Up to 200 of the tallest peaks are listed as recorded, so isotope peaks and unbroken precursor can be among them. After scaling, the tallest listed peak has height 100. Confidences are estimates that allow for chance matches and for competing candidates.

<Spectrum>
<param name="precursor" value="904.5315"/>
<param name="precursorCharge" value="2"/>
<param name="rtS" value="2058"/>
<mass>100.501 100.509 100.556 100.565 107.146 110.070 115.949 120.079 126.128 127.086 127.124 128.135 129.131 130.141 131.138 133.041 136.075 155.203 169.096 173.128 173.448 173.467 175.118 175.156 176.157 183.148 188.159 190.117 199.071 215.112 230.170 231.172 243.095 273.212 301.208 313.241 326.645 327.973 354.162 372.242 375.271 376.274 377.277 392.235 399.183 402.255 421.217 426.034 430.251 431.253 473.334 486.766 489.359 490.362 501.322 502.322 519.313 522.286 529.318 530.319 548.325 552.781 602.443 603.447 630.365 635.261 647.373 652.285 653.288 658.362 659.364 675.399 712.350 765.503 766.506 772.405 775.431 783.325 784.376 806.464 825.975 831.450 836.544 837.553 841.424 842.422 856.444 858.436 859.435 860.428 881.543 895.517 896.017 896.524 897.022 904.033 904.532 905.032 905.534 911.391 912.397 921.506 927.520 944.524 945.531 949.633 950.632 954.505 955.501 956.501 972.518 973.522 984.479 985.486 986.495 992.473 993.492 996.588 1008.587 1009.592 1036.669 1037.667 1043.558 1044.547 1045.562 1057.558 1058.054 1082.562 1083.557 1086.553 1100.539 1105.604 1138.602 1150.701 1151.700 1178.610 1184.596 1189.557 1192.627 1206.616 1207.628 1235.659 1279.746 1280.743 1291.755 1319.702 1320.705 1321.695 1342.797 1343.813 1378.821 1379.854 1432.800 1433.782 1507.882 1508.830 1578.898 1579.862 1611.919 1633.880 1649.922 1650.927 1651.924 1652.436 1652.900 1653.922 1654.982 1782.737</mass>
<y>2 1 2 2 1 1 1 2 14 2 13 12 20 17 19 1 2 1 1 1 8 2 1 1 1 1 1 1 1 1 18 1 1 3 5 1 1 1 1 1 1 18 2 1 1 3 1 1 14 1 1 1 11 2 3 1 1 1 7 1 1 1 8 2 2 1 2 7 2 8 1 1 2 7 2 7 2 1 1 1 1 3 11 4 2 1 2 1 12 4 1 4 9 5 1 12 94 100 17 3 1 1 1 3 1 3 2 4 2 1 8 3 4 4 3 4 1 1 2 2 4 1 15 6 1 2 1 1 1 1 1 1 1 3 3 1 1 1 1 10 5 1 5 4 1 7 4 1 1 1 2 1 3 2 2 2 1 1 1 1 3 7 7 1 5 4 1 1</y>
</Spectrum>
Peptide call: (+229.16)-AEVENSIAYLLK(+229.16)
Match probability: 99%
PTMs: a TMT 6/10/11-plex tag on the N-terminus and a TMT 6/10/11-plex tag on K12
Elemental formula: C77[13C]8H140N16[15N]2O24
Intensity explained: 76%
Bonds covered: 11 of 11
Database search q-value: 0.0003
Source protein: Phytyl ester synthase 1, chloroplastic (PES1, Q9ZVN2)
Residues: 662-673
Protein's organism: Arabidopsis thaliana
Precursor neutral mass: 1807.048 Da
Marked peaks: 126.128 tag reporter, 127.124 tag reporter, 128.135 tag reporter, 129.131 tag reporter, 130.141 tag reporter, 131.138 tag reporter, 136.075 immonium Y, 230.170 intact tag, 231.172 intact tag 13C, 273.212 a1, 301.208 b1, 376.274 y1, 377.277 y1 13C, 402.255 a2, 430.251 b2, 431.253 b2 13C, 489.359 y2, 490.362 y2 13C, 501.322 a3, 502.322 a3 13C, 529.318 b3, 530.319 b3 13C, 602.443 y3, 603.447 y3 13C, 630.365 a4, 658.362 b4, 659.364 b4 13C, 765.503 y4, 766.506 y4 13C, 772.405 b5, 836.544 y5, 837.553 y5 13C, 841.424 b6-H2O, 842.422 b6-H2O 13C, 859.435 b6, 895.517 precursor-H2O 2+, 896.017 precursor-NH3 2+, 896.524 precursor-NH3 2+ 13C, 897.022 precursor-NH3 2+ 13C2, 904.532 precursor 2+, 905.032 precursor 2+ 13C, 905.534 precursor 2+ 13C2, 944.524 a7, 945.531 a7 13C, 949.633 y6, 950.632 y6 13C, 954.505 b7-H2O, 955.501 b7-H2O 13C, 956.501 b7-H2O 13C2, 972.518 b7, 973.522 b7 13C, 1036.669 y7, 1037.667 y7 13C, 1043.558 b8, 1150.701 y8, 1151.700 y8 13C, 1206.616 b9, 1207.628 b9 13C, 1279.746 y9, 1280.743 y9 13C, 1319.702 b10, 1320.705 b10 13C, 1378.821 y10, 1432.800 b11

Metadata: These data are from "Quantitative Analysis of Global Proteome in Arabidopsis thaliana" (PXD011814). The sample is from Arabidopsis thaliana. Sample conditions: material: seedling. Cleaved with trypsin. Fragmentation: HCD; instrument: Q Exactive.